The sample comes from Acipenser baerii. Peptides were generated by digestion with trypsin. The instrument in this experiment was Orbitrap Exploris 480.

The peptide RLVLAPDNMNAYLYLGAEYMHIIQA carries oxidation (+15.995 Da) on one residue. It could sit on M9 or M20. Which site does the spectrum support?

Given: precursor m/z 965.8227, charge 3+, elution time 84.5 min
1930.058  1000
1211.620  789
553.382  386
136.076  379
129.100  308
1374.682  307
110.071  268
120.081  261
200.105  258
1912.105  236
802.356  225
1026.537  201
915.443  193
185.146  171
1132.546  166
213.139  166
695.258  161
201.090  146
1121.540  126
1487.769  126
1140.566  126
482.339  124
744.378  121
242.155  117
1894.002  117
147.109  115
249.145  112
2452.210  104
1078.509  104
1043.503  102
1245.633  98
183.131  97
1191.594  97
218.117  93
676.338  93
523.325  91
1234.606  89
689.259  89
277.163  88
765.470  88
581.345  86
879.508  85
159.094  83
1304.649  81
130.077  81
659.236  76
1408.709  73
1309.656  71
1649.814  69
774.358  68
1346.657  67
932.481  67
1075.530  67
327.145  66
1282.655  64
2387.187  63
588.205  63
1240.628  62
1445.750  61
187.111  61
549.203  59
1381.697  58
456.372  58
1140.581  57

M9, not M20, is consistent with b9 at 1026.537, b11 at 1211.620 and b12 at 1374.682. Answer: M9 (RLVLAPDNM[+15.9949]NAYLYLGAEYMHIIQA).

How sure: high
Marked peaks: H immonium 110.071; Y immonium 136.076; y2-H2O 200.105; y2-NH3 201.090; y2 218.117; b4 482.339; b5 553.382; y5 581.345; int(PDNM[+15.9949]N) 588.205; b13++ 744.378; b7 765.470; b8 879.508; b9 1026.537; y9 1075.530; y10 1132.546; b10 1140.581; b11 1211.620; y11 1245.633; y23-H2O++ 1304.649; b12 1374.682; y12 1408.709; b13 1487.769; b21 2452.210